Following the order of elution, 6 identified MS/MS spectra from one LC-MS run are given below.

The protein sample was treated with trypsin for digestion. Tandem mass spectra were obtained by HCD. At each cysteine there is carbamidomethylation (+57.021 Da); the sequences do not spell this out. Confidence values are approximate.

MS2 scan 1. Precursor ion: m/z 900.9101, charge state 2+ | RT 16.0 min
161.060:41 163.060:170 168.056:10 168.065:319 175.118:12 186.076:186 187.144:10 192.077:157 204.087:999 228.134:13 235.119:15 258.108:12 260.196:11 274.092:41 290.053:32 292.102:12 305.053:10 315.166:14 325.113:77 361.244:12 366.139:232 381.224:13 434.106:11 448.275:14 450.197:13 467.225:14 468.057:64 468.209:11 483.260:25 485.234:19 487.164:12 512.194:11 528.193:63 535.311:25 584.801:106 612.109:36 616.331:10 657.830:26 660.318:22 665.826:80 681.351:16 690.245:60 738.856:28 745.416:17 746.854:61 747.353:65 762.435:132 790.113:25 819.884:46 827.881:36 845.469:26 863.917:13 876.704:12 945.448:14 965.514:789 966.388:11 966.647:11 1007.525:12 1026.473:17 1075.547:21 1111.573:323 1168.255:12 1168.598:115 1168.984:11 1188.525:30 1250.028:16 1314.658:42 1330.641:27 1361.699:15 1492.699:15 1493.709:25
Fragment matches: y2 +IK (260.196); y3 +T (361.244); y4 +S (448.275); y5 +S (535.311); b2 +LN (228.134); b3 +S (315.166); b6 +STI (616.331); b5-H2O (485.234); ox HexNAc-2H2O (168.065); ox HexNAc-H2O (186.076); ox HexNAc (204.087); ox HexHexNAc (366.139); Y1++ (483.260); ox HexHexNAcFuc (512.194); ox Hex2HexNAc (528.193); Y2++ (584.801); Y2+Fuc++ (657.830); Y3++ (665.826); Y4++ (746.854); Y0 (762.435); Y5++ (827.881); Y1 (965.514); Y1+Fuc (1111.573); Y2 (1168.598); Y2+Fuc (1314.658); Y3 (1330.641); Y4 (1492.699); Y4++ M+1 (747.353); Y4 M+1 (1493.709)
Best match: LNSSTIK with an N-glycan of about 1038 Da, composition not settled - probable

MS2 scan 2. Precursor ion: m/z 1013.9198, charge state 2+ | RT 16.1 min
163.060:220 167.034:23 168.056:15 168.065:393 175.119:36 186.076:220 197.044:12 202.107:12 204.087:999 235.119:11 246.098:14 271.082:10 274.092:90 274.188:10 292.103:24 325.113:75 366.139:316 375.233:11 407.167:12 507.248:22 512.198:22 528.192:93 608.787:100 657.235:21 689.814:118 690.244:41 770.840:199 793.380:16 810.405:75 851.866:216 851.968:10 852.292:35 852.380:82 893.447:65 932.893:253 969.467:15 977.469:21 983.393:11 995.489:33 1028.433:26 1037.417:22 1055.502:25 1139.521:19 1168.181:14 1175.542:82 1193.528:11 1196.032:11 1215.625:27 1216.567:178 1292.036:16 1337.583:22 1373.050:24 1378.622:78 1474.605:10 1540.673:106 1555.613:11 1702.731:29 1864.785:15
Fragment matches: y1 +R (175.119); y2 +V (274.188); y3 +T (375.233); ox HexNAc-2H2O (168.065); ox HexNAc-H2O (186.076); ox HexNAc (204.087); ox HexHexNAc (366.139); Y1++ (507.248); ox Hex2HexNAc (528.192); Y2++ (608.787); Y3++ (689.814); Y4++ (770.840); Y0 (810.405); Y5++ (851.866); Y2 (1216.567); Y3 (1378.622); Y4 (1540.673); Y5 (1702.731)
Best match: GTNYTVR plus an N-glycan near 1216 Da; its composition is open - probable

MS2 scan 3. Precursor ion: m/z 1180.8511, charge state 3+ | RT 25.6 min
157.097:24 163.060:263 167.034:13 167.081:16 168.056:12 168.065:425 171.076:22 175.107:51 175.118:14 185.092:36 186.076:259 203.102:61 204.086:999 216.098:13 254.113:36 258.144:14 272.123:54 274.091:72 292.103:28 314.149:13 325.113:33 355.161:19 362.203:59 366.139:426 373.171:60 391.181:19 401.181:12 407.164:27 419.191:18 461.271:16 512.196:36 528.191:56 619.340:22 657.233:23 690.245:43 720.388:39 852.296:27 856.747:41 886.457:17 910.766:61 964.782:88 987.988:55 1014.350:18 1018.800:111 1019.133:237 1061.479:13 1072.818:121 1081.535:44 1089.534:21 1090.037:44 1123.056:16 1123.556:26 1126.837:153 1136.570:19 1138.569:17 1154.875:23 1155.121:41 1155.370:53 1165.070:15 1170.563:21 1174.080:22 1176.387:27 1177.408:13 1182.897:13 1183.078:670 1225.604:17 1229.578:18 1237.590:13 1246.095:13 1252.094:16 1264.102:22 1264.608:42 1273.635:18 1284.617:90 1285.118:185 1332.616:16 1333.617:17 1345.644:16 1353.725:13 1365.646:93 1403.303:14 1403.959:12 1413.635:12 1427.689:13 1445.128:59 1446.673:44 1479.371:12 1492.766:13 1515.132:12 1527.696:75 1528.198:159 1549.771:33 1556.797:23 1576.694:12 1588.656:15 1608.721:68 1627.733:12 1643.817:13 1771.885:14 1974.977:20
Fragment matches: y3 +SQK (362.203); y4 +V (461.271); y6 +GT (619.340); y7 +T (720.388); y17 (1771.885); y17++ (886.457); b2 +TT (203.102); b4 +ST (391.181); b12 (1229.578); y2-NH3 (258.144); b2-H2O (185.092); b3-H2O (272.123); b4-H2O (373.171); a2 (175.107); ox HexNAc-2H2O (168.065); ox HexNAc-H2O (186.076); ox HexNAc (204.086); ox HexHexNAc (366.139); ox Hex2HexNAc (528.191); Y2+++ (856.747); Y3+++ (910.766); Y4+++ (964.782); Y5+++ (1018.800); Y0++ (1081.535); Y1++ (1183.078); Y2++ (1284.617); Y3++ (1365.646); Y4++ (1446.673); Y5++ (1527.696); internal SQ (216.098); internal PSFS (419.191); Y5+++ M+1 (1019.133); Y2++ M+1 (1285.118); Y5++ M+1 (1528.198)
Best match: TTSTPSFSPSVHNVTGTVSQK, glycosylated (about 1378 Da of glycan, composition uncertain) - probable

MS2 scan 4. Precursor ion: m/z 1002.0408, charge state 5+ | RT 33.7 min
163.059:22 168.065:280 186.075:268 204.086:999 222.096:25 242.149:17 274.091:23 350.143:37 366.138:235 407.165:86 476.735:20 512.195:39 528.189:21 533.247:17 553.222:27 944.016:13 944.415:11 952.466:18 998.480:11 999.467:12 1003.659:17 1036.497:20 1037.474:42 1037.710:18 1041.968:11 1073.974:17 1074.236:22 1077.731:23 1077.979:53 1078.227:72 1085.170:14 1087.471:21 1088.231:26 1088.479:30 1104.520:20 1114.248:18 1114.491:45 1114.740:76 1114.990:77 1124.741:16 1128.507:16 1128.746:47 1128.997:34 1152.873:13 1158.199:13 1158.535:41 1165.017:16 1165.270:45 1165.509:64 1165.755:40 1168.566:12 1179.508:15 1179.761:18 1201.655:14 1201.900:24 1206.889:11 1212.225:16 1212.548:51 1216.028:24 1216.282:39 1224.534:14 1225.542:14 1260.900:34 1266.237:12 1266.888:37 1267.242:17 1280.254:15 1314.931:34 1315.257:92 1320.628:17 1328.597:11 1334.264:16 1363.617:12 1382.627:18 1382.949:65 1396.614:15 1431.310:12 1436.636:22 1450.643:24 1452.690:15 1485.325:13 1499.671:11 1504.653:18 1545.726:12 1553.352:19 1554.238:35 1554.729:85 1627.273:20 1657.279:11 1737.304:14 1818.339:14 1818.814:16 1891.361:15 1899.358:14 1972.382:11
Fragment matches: y4 (533.247); y9 (1087.471); y10 +H (1224.534); y12 +TA (1396.614); b2 +IQ (242.149); b10 (1168.566); b9-NH3 (1036.497); ox HexNAc-2H2O (168.065); ox HexNAc-H2O (186.075); ox HexNAc (204.086); ox HexHexNAc (366.138); ox HexHexNAcFuc (512.195); ox Hex2HexNAc (528.189); Y1+Fuc+++ (1085.170); Y2+Fuc+++ (1152.873); Y3+++ (1158.199); Y4+++ (1212.225); Y5+++ (1266.237); Y0++ (1452.690); Y1++ (1554.238); Y1+Fuc++ (1627.273); Y3+++ M+1 (1158.535); y10 M+1 (1225.542); Y1++ M+1 (1554.729)
Best match: IQGEEIVFHDLNLTAHGISHCPTCR with an N-glycan of about 2102 Da, composition not settled - probable

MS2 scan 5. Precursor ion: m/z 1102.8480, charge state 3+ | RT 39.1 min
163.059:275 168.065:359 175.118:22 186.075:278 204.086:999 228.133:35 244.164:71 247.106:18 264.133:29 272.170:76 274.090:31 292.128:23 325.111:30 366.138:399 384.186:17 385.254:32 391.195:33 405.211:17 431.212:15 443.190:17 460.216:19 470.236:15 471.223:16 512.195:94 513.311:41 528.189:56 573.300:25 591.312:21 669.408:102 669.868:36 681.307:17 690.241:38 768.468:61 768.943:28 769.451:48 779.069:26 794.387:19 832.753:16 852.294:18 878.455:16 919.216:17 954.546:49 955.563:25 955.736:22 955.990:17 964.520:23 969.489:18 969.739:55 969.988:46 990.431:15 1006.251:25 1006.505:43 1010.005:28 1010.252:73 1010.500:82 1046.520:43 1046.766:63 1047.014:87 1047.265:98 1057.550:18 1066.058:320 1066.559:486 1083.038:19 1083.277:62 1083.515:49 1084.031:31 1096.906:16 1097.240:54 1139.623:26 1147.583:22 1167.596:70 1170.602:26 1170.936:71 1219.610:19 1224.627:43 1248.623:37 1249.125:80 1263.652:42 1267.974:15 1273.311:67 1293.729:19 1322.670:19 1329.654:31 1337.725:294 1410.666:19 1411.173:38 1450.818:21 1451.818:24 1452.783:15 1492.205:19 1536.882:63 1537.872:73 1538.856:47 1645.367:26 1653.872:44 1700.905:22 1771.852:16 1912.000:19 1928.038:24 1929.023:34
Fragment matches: y1 +R (175.118); y2 +P (272.170); y3 +L (385.254); y4 +Q (513.311); y7 +VGV (768.468); y8 +W (954.546); y10 +GQ (1139.623); y12 +PT (1337.725); y13 +L (1450.818); y15 +YS (1700.905); b2 +LN (228.133); b3 +Y (391.195); b5 +SL (591.312); b4-H2O (460.216); b5-H2O (573.300); ox HexNAc-2H2O (168.065); ox HexNAc-H2O (186.075); ox HexNAc (204.086); ox HexHexNAc (366.138); ox Hex2HexNAc (528.189); Y3+++ (832.753); Y0++ (964.520); Y1++ (1066.058); Y2++ (1167.596); Y3++ (1248.623); Y4++ (1329.654); Y5++ (1410.666); Y0 (1928.038); internal PTGQ (384.186); Y1++ M+1 (1066.559); Y3++ M+1 (1249.125); Y5++ M+1 (1411.173); y13 M+1 (1451.818)
Best match: LNYSLPTGQWVGVQLPR carrying about 1378 Da of N-glycan of unsettled composition - probable

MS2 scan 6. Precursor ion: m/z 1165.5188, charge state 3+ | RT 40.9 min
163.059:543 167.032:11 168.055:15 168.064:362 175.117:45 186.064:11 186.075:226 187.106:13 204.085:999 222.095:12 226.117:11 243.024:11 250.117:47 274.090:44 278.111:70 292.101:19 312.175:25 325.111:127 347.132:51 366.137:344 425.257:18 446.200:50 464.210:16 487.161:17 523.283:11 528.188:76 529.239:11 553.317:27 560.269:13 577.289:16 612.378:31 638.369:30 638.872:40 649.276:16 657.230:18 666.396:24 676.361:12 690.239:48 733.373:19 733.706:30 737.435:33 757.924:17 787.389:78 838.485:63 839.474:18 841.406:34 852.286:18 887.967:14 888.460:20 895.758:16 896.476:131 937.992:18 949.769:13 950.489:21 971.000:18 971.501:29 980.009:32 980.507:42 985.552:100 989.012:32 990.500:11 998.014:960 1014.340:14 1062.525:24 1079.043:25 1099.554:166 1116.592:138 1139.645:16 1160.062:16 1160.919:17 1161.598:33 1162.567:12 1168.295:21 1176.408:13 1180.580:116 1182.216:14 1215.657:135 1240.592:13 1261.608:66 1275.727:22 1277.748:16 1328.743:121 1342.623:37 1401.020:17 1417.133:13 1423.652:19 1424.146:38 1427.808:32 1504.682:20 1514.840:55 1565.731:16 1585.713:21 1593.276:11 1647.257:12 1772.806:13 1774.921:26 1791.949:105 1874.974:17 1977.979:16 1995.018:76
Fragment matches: y1 +R (175.117); y2 +H (312.175); y3 +L (425.257); y4 +Q (553.317); y5 +L (666.396); y6 +A (737.435); y7 +T (838.485); y8 +F (985.552); y9 +M (1116.592); y10 +V (1215.657); y11 +I (1328.743); y12 +V (1427.808); y13 +S (1514.840); y13++ (757.924); b2 +NY (278.111); b4 +SV (464.210); b5 +I (577.289); b6 +V (676.361); y9-NH3 (1099.554); b3-H2O (347.132); b4-H2O (446.200); b5-NH3 (560.269); a2 (250.117); ox HexNAc-2H2O (168.064); ox HexNAc-H2O (186.075); ox HexNAc (204.085); ox HexHexNAc (366.137); ox Hex2HexNAc (528.188); Y2+++ (733.373); Y3+++ (787.389); Y4+++ (841.406); Y0++ (896.476); Y1++ (998.014); Y3++ (1180.580); Y4++ (1261.608); Y5++ (1342.623); Y0 (1791.949); Y1 (1995.018); internal SV (187.106); Y2+++ M+1 (733.706)
Best match: NYSVIVMFTALQLHR, glycosylated (about 1703 Da of glycan, composition uncertain) - probable